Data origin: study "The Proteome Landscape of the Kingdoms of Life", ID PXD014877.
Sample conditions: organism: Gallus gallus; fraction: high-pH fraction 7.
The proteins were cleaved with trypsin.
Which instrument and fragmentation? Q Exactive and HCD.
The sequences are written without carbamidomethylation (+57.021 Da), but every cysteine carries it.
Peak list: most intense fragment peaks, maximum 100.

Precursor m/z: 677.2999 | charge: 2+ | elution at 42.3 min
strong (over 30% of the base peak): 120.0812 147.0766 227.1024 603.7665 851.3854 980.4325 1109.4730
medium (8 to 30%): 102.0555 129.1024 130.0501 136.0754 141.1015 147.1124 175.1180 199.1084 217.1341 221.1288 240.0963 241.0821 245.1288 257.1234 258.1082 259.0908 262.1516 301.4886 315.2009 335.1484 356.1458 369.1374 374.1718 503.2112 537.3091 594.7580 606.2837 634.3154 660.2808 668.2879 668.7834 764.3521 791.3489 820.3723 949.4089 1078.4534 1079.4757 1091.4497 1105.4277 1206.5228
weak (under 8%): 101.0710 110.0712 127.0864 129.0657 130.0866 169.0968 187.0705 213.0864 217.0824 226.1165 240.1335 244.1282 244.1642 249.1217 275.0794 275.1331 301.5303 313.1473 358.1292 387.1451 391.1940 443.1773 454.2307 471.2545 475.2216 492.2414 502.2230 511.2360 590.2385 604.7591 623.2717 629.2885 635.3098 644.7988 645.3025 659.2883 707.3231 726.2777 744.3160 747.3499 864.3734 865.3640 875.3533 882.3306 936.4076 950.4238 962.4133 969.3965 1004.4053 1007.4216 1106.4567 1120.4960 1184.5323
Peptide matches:
* FPEESGTNTESR, almost certain
Molecular formula: C55H84N16O24 | Calculated monoisotopic mass: 1352.5844 Da | Precursor error: +0.6 ppm | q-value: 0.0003 | Measured neutral mass: 1352.585 Da
Identified fragments:
mz,ion
102.0555,Imm-E
120.0812,Imm-F
175.1180,y1+
199.1084,internal PE-CO
217.0824,internal ES
217.1341,a2+
227.1024,internal PE
241.0821,internal EE-H2O
245.1288,b2+
259.0908,internal EE
262.1516,y2+
356.1458,internal PEE
374.1718,b3+
391.1940,y3+
443.1773,internal PEES
475.2216,a4+
492.2414,y4+
503.2112,b4+
590.2385,b5+
594.7580,y11-H2O++
603.7665,y11++
606.2837,y5+
668.2879,precursor-H2O++
668.7834,precursor-NH3++
707.3231,y6+
764.3521,y7+
851.3854,y8+
962.4133,y9-H2O+
980.4325,y9+
1091.4497,y10-H2O+
1109.4730,y10+
1206.5228,y11+